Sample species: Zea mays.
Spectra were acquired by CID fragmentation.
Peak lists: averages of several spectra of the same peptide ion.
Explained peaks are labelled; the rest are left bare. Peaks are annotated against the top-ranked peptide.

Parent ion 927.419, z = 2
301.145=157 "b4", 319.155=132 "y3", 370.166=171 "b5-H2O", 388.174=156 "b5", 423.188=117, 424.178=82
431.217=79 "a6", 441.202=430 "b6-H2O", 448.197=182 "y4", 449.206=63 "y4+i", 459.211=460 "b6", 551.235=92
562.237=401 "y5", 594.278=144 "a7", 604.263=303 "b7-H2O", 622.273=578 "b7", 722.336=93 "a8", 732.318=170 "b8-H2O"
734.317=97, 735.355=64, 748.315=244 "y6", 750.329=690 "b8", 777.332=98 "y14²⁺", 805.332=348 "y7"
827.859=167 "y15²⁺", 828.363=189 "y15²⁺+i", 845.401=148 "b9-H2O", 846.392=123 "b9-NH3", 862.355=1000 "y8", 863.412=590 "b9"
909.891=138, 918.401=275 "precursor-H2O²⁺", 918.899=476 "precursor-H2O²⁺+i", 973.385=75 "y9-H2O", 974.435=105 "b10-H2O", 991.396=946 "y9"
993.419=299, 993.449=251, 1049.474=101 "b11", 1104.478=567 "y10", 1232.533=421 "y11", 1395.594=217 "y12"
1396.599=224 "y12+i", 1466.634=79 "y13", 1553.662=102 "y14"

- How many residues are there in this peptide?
  18 residues long.

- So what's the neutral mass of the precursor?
  1852.823 Da. Working: subtract the proton mass 1.00728 from the m/z, then multiply by 2.

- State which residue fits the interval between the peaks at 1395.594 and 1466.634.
  Here the gap is 71.040, a match for alanine (A) with its residue mass of 71.037.

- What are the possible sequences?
  1. GAATSAYQIEGGWNEDGK (99%)